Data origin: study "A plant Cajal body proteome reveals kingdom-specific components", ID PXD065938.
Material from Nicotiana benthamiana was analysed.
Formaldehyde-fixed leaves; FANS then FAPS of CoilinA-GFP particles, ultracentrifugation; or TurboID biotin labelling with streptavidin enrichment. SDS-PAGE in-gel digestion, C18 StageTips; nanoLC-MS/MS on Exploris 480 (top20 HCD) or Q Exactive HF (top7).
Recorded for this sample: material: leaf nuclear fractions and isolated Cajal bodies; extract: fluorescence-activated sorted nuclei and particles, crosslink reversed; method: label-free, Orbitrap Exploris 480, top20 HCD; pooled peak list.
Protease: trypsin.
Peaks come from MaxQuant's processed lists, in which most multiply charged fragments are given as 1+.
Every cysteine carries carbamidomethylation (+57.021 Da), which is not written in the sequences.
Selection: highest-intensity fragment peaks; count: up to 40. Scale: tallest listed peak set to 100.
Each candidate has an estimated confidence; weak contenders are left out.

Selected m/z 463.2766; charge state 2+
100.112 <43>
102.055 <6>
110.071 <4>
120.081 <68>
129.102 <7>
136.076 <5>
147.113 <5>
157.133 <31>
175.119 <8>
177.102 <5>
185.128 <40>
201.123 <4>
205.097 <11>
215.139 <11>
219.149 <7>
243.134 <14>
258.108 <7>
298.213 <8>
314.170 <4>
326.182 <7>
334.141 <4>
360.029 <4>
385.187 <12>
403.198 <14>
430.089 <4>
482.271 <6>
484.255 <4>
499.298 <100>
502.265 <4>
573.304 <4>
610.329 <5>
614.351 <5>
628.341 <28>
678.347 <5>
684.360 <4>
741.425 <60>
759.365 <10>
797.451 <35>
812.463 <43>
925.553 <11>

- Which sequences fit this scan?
  IALEPLNR
Estimated confidence: secure
Other contenders: none in contention

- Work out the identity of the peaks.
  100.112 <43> [unassigned]
102.055 <6> [immonium E]
110.071 <4> [unassigned]
120.081 <68> [unassigned]
129.102 <7> [unassigned]
136.076 <5> [unassigned]
147.113 <5> [unassigned]
157.133 <31> [a2]
175.119 <8> [y1]
177.102 <5> [unassigned]
185.128 <40> [b2]
201.123 <4> [unassigned]
205.097 <11> [unassigned]
215.139 <11> [int. LE-CO]
219.149 <7> [unassigned]
243.134 <14> [int. LE]
258.108 <7> [unassigned]
298.213 <8> [b3]
314.170 <4> [int. ALE]
326.182 <7> [unassigned]
334.141 <4> [unassigned]
360.029 <4> [unassigned]
385.187 <12> [unassigned]
403.198 <14> [unassigned]
430.089 <4> [unassigned]
482.271 <6> [y4-NH3]
484.255 <4> [unassigned]
499.298 <100> [y4]
502.265 <4> [unassigned]
573.304 <4> [unassigned]
610.329 <5> [y5-H2O]
614.351 <5> [unassigned]
628.341 <28> [y5]
678.347 <5> [unassigned]
684.360 <4> [unassigned]
741.425 <60> [y6]
759.365 <10> [unassigned]
797.451 <35> [unassigned]
812.463 <43> [y7]
925.553 <11> [unassigned]

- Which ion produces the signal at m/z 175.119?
  m/z: 175.119 | Ion: y1 | Description: the last residue (R), charge 1+

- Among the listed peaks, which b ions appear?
  b2 and b3.

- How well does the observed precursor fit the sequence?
  Compared with the calculated m/z (463.2769), the error amounts to -0.7 ppm.

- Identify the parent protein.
  SNU114 homolog (LOC104242211, A0A1U7Y0V7, Nicotiana sylvestris), residues 810 to 817.